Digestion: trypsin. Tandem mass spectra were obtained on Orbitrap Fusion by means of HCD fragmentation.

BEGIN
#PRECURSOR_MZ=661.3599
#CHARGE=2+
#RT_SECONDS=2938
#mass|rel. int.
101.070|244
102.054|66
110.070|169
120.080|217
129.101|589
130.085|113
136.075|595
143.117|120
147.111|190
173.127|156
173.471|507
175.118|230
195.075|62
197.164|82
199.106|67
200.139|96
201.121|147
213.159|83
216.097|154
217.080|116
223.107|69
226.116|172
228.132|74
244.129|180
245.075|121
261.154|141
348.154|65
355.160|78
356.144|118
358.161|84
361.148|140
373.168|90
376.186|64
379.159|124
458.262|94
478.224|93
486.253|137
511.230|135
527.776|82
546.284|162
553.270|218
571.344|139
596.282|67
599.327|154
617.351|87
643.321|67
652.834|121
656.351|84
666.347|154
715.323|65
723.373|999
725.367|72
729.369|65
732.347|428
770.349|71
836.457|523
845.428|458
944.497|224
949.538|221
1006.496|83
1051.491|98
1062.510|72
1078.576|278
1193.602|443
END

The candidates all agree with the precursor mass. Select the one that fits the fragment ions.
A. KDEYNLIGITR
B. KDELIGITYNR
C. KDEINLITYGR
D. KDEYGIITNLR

(B)

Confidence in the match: near certain
Ions assigned:
y1: 175.118
y4: 553.270
y5: 666.347
y6: 723.373
y7: 836.457
y8: 949.538
y9: 1078.576
y10: 1193.602
b2: 244.129
b3: 373.168
b4: 486.253
b5: 599.327
b6: 656.351
b2-H2O: 226.116
b3-H2O: 355.160
b3-NH3: 356.144
a5: 571.344
prec-NH3^2+: 652.834
int. DE-CO: 217.080
int. DE: 245.075
int. DEL: 358.161
int. TYN-H2O: 361.148
int. TYN: 379.159
E immonium: 102.054
Y immonium: 136.075